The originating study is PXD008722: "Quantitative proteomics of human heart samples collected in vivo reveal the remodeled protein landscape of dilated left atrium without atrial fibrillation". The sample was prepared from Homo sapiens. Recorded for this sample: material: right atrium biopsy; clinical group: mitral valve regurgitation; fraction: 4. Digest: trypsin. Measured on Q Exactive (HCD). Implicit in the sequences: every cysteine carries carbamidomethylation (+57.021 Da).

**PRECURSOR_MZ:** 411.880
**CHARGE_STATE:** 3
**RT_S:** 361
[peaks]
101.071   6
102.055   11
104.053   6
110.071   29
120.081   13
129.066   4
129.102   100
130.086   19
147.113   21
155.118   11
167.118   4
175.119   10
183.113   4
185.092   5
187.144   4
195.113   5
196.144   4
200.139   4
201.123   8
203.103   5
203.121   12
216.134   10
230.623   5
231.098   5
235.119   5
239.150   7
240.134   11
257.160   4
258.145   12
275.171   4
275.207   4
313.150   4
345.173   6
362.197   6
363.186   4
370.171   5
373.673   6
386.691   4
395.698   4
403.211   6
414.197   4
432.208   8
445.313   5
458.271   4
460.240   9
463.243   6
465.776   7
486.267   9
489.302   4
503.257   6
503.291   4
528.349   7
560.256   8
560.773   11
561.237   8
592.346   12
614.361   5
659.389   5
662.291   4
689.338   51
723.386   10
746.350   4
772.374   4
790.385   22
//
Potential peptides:
1. IDSKTPECRK - 0.99
Monoisotopic mass: 1232.6183 Da | Taxon: Homo sapiens | Neutral mass: 1232.618 Da
Assignments:
129.10  y1-H2O
689.34  y5
790.39  y6
147.11  y1
130.09  y1-NH3
102.06  imm. E
560.77  y9++
432.21  internal DSKT
201.12  a2
345.17  y5++
463.24  y3
503.26  y8++
395.70  y6++
772.37  y6-H2O
386.69  y6-H2O++